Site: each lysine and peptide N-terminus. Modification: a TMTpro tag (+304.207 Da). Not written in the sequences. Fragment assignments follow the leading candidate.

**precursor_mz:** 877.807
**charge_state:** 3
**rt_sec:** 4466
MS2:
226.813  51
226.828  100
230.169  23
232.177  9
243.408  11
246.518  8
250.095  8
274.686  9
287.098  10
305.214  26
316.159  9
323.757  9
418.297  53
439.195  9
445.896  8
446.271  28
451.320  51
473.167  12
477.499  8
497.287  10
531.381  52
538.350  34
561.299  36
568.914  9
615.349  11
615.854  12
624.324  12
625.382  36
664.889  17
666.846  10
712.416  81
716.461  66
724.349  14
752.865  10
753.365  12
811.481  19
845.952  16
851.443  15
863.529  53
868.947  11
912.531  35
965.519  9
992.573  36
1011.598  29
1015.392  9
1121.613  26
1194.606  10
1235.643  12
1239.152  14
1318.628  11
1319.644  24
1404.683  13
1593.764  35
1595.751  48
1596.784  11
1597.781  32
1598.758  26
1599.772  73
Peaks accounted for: int. NDG (287.10) | tag ion (305.21) | b1 (418.30) | y1 (451.32) | b2 (531.38) | y2 (538.35) | y3 (625.38) | y4 (712.42) | b4 (716.46) | y5 (811.48) | b5 (863.53) | y6 (912.53) | b6 (992.57) | y7 (1011.60) | b7 (1121.61)
Proposed sequence: IIGQFEENNDGVVTVSSSK
Certainty: confident, 99%
Calculated mass: 2630.4049 Da; Share of listed intensity explained: 42%; Backbone bonds with an ion: 13 of 18; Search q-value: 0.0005; Precursor neutral mass: 2630.399 Da; Stretches of unproven order: G3-Q4, N8-V12

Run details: Material from Bdellovibrio bacteriovorus HD100 was analysed. The sample: strain: HD100 and K-12 MG1655; material: cell pellet; genotype: wild type; medium: Ca/HEPES buffer. The enzyme used for digestion was trypsin. The spectra were recorded on Orbitrap Fusion Lumos.